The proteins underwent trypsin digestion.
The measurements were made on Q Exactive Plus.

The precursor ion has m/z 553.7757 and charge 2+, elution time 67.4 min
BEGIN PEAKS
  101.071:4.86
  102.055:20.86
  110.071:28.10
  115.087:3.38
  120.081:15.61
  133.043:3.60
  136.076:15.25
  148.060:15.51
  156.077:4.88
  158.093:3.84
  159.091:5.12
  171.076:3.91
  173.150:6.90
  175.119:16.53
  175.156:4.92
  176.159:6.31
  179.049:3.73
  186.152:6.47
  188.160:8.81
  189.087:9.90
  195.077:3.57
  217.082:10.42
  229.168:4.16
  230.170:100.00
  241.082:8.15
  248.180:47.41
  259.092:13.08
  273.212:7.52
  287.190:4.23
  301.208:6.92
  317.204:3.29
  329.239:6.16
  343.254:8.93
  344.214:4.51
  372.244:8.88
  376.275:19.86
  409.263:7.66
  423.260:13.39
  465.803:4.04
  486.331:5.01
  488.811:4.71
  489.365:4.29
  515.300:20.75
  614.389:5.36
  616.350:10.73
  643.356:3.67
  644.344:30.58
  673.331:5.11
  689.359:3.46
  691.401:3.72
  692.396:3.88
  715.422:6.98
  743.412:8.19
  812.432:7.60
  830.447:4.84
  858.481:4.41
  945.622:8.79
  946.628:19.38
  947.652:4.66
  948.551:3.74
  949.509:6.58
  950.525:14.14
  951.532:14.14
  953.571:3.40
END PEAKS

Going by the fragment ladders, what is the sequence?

Converting the precursor at m/z 553.7757 (2+) to neutral mass gives 1105.537 Da.

Starting from a proton (1.007), the b series reads from the N-terminus:
b1 343.254: +342.247 = L/I with the terminal +229.16
b3 515.300: +172.046 = perhaps D + G (order unknown)
b4 644.344: +129.044 = E
b5 743.412: +99.068 = V
b6 830.447: +87.035 = S
The whole peptide (MH+ - H2O) lies 258.09 above the last b ion, matching maybe E + E

Result: (+229.16)-L<172.046>EVS<258.09>, incomplete where a mass is shown. Mass does not tell L from I, so L stands for either.

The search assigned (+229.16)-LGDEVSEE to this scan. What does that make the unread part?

Gap 172.046 -> GD (172.048)
Gap 258.09 -> EE (258.085)
Whole peptide: calculated 1105.534 Da, measured 1105.537.

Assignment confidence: 99%
Annotated peaks: tag ion at 230.170, b4 at 644.344, imm E at 102.055, b3 at 515.300, y1 at 148.060, y2-H2O at 259.092, a4 at 616.350, b1 at 343.254, b5 at 743.412, b6-H2O at 812.432, a5 at 715.422, b6 at 830.447